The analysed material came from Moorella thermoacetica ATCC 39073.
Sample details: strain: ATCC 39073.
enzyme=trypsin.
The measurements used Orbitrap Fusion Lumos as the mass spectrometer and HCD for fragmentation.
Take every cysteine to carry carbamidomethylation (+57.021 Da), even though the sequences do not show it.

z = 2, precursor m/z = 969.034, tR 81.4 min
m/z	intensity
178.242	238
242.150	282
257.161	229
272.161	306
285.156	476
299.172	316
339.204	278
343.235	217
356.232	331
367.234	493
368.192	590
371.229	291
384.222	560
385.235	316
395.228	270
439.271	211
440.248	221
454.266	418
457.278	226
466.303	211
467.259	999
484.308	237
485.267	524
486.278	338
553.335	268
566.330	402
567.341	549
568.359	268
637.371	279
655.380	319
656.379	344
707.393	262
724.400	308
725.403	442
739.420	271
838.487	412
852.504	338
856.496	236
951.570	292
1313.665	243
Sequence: QLGIVITDQPPEDAVTIK [toss-up, 60%]
Assignments: 242.150 -> b2; 299.172 -> b3; 343.235 -> y3-H2O; 395.228 -> b4-NH3; 485.267 -> y9^2; 1313.665 -> y12